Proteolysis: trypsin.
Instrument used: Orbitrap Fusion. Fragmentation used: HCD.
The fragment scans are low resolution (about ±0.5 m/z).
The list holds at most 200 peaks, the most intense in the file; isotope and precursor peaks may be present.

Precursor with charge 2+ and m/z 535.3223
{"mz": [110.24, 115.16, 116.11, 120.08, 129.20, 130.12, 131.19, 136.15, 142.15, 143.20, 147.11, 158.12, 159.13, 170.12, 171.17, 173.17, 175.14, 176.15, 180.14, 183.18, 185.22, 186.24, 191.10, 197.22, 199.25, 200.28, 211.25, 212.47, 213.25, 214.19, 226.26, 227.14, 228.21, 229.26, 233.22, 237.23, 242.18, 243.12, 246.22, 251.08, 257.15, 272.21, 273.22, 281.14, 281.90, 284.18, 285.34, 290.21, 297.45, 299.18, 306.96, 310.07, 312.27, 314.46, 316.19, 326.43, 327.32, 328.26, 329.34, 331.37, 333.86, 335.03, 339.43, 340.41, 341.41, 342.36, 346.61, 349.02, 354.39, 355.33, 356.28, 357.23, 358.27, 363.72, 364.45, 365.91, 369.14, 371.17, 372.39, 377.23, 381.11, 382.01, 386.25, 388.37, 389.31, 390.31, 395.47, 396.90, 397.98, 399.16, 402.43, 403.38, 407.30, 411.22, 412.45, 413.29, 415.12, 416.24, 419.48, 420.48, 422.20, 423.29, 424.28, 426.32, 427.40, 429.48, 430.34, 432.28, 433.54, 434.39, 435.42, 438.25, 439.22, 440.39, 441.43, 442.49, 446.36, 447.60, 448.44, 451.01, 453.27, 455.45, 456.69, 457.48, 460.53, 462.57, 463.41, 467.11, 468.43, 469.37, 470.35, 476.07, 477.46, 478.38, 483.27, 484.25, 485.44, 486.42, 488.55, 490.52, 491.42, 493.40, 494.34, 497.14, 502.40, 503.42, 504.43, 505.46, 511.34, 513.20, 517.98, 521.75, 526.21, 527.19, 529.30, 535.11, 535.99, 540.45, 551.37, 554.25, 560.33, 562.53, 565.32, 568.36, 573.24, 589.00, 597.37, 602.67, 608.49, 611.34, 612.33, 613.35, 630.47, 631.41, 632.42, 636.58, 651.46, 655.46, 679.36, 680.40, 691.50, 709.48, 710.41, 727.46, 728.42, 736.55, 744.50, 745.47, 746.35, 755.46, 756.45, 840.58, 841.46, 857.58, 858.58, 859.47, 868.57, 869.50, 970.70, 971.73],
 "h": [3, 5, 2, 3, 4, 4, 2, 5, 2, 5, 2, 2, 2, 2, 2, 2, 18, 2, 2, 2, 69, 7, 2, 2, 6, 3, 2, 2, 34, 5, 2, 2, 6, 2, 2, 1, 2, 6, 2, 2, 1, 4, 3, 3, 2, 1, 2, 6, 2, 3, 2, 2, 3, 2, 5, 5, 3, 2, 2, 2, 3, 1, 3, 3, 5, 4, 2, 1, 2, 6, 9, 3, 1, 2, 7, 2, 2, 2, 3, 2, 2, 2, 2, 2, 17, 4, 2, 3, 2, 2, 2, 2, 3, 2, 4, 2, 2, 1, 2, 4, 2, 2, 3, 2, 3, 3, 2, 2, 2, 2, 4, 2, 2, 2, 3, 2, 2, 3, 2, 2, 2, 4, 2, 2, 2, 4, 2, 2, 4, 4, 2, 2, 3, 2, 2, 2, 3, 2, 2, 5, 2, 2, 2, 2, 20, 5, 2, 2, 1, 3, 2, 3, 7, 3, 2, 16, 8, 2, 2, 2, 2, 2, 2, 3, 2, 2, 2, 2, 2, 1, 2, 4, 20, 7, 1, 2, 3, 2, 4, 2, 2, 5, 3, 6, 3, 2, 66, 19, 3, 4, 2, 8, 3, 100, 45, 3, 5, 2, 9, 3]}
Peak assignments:
y1+ +R 175.14
y2+ +D 290.21
y3+ +V 389.31
y4+ +I 502.40
y5+ +Q 630.47
y6+ +N 744.50
y7+ +I 857.58
y8+ +I 970.70
b2+ +VI 213.25
b5+ +INQ 568.36
y2-H2O+ 272.21
y6-NH3+ 727.46
y7-NH3+ 840.58
a2+ 185.22
y3+ M+1 390.31
y4+ M+1 503.42
y5+ M+1 631.41
y6-NH3+ M+1 728.42
y6+ M+1 745.47
y7-NH3+ M+1 841.46
y7+ M+1 858.58
y8+ M+1 971.73
Potential peptides:
1) VIINQIVDR - 0.99
Calculated mass: 1068.6291 Da
Mass error: +0.8 ppm
Intensity explained: 50%
Cleavages seen: 8 of 8
Observed mass: 1068.630 Da
Order taken from the database: none